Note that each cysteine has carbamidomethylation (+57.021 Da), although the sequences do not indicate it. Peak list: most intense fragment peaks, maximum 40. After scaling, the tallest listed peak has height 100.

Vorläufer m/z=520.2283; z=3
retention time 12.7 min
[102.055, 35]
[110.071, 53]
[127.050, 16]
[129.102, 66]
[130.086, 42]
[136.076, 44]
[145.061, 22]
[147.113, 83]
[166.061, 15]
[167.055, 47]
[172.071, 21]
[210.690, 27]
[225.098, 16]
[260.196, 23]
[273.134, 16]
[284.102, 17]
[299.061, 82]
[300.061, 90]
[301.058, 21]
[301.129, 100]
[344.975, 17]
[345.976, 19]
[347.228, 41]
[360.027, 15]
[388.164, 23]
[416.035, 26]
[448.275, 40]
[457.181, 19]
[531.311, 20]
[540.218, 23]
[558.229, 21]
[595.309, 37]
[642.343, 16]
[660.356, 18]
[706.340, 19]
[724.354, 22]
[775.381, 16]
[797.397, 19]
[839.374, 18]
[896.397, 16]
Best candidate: YHSSTSGDEM[Oxidation]TSLK
Reliability: 99%
Calculated monoisotopic mass: 1557.6617 Da
Backbone bonds with an ion: 10 of 13
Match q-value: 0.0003
Precursor neutral mass: 1557.663 Da
Fragment matches: b2+ 301.13 | y1+ 147.11 | y1-H2O+ 129.10 | imm H 110.07 | imm Y 136.08 | y1-NH3+ 130.09 | y3+ 347.23 | y4+ 448.28 | y5+ 595.31 | imm E 102.06 | y2+ 260.20 | b3+ 388.16 | y6+ 724.35 | internal SG 145.06 | b5-H2O+ 558.23 | y5-CH4SO+ 531.31 | y6-H2O+ 706.34 | b4-H2O+ 457.18 | y7+ 839.37 | y6-CH4SO+ 660.36 | a2+ 273.13 | internal SG-H2O 127.05 | y7-CH4SO+ 775.38 | y8+ 896.40 | internal HS 225.10

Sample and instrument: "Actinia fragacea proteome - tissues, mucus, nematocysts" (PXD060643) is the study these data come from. Sample from Actinia fragacea. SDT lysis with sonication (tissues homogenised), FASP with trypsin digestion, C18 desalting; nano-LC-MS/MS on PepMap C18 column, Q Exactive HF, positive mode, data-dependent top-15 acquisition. Recorded for this sample: material: nematocysts; extract: SDT buffer protein extract, trypsin digest. Proteolytic enzyme: trypsin. What were the spectra measured on? Q Exactive HF.